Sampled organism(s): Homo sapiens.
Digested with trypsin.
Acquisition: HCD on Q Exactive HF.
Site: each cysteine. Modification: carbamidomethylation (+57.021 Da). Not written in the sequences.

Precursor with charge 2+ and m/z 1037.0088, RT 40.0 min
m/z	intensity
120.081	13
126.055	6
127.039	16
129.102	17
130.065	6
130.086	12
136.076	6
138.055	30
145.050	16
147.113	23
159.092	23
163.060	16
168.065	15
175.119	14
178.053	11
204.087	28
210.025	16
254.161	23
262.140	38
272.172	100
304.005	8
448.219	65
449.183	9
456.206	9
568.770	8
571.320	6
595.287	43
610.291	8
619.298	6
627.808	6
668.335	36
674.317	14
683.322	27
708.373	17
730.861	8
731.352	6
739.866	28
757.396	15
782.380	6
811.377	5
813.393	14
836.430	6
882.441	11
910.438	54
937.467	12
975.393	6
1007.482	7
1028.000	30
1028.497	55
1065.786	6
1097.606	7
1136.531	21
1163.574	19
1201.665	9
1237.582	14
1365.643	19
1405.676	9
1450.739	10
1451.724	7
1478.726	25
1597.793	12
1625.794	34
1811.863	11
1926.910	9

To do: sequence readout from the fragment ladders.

The 2+ precursor at m/z 1037.0088 corresponds to a neutral mass of 2072.003 Da.

From the C-terminus, the y series, with water plus one proton (19.018) as its origin:
y1 147.113: +128.095 = K
y2 262.140: +115.027 = D
y3 448.219: +186.079 = W
y4 595.287: +147.068 = F
y5 708.373: +113.086 = L/I
y6 836.430: +128.057 = Q
y? 1163.574: +327.144 = a gap, left open
y? 1405.676: +242.102 = a gap (could be N + Q, in either order)
The last y ion falls 667.33 short of MH+, which corresponds to a gap, left open

For the b series, read from the N-terminus and start from a proton (1.007):
b2 254.161: +253.154 = a gap (could be P + R, in either order)
b? 668.335: +414.174 = a gap, left open
b? 782.380: +114.045 = N
b? 910.438: +128.058 = Q
b? 1007.482: +97.044 = P
b? 1136.531: +129.049 = E
b? 1237.582: +101.051 = T
b? 1365.643: +128.061 = Q
b? 1478.726: +113.083 = L/I
b? 1625.794: +147.068 = F
b? 1811.863: +186.069 = W
b? 1926.910: +115.047 = D
Step from the final b ion to the whole peptide (MH+ - H2O): 128.09 = K

These steps get as far as <gap 253.154><gap 414.174>NQPETQLFWDK, leaving the gaps open. Mass does not tell L from I, so L stands for either.

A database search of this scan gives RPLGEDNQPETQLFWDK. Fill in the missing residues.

Gap 253.154 -> RP (253.154)
Gap 414.174 -> LGED (414.175)
The whole peptide comes to 2071.996 Da, against 2072.003 measured.

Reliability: almost certain
Annotation: 448.219 is y(3) | 1028.497 is prec-NH3^2 | 910.438 is b(8) | 595.287 is y(4) | 262.140 is y(2) | 668.335 is b(6) | 1625.794 is b(14) | 1028.000 is prec-H2O^2 | 739.866 is b(13)^2 | 683.322 is b(12)^2 | 1478.726 is b(13) | 254.161 is b(2) | 147.113 is y(1) | 159.092 is imm(W) | 1136.531 is b(10) | 1163.574 is y(9) | 1365.643 is b(12) | 129.102 is y(1)-H2O | 708.373 is y(5) | 674.317 is b(12)-H2O^2 | 813.393 is b(14)^2 | 1237.582 is b(11) | 120.081 is imm(F) | 130.086 is y(1)-NH3 | 1597.793 is a(14) | 882.441 is a(8) | 1811.863 is b(15) | 449.183 is int FWD | 1405.676 is y(11) | 456.206 is int QPET | 1926.910 is b(16) | 610.291 is b(11)-H2O^2 | 568.770 is b(10)^2 | 730.861 is b(13)-H2O^2 | 1007.482 is b(9) | 731.352 is b(13)-NH3^2 | 836.430 is y(6) | 619.298 is b(11)^2 | 782.380 is b(7)